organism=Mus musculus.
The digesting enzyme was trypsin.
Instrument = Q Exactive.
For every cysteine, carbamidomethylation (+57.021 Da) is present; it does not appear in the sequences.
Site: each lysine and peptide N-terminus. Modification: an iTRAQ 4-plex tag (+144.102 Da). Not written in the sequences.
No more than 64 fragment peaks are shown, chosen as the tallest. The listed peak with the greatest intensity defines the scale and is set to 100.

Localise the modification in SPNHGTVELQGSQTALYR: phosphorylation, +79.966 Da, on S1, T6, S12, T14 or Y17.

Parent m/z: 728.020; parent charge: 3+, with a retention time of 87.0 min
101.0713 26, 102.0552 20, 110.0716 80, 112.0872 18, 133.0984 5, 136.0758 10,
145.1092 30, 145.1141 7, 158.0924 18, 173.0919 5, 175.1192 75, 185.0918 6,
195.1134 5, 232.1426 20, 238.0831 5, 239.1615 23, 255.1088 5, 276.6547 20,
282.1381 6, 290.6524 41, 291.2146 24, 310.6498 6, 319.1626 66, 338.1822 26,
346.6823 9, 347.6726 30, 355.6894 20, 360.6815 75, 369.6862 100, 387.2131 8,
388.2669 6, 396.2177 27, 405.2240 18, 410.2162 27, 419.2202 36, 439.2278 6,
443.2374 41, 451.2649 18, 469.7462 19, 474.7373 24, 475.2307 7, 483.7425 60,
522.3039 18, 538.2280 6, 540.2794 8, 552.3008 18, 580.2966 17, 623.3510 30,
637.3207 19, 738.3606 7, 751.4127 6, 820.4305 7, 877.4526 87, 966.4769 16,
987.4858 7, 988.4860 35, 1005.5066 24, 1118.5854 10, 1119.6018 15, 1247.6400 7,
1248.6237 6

The site of modification is S12; the peptide is SPNHGTVELQGS[+79.9663]QTALYR. There is a fit between y5 at 623.3510 and y6 at 751.4127 and S12, and none between y5 at 623.3510 and y6 at 751.4127 and T14. When tested against y2 at 338.1822, y3 at 451.2649 and y5 at 623.3510, the placement at S12 holds and the placement at Y17 does not. Ion evidence (b6++ at 369.6862, b7++ at 419.2202 and b8++ at 483.7425) fits S12, not T6.

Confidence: confident, 99%
Peak identities: immonium Q = 101.0713; immonium E = 102.0552; immonium H = 110.0716; immonium R-NH3 = 112.0872; immonium Y = 136.0758; whole tag = 145.1092; y1-NH3 = 158.0924; internal TA = 173.0919; y1 = 175.1192; b1 = 232.1426; b4-NH3++ = 282.1381; b4++ = 290.6524; b5-NH3++ = 310.6498; b5++ = 319.1626; y2 = 338.1822; b6-H2O++ = 360.6815; b6++ = 369.6862; b7-H2O++ = 410.2162; b7++ = 419.2202; y8-H3PO4++ = 439.2278; b3 = 443.2374; y3 = 451.2649; b8-H2O++ = 474.7373; b8-NH3++ = 475.2307; b8++ = 483.7425; y4 = 522.3039; b9++ = 540.2794; a4 = 552.3008; b4 = 580.2966; y5 = 623.3510; b5 = 637.3207; b6 = 738.3606; y6 = 751.4127; y7-H3PO4 = 820.4305; y8-H3PO4 = 877.4526; b8 = 966.4769; y9-H3PO4 = 1005.5066; y11-H3PO4 = 1247.6400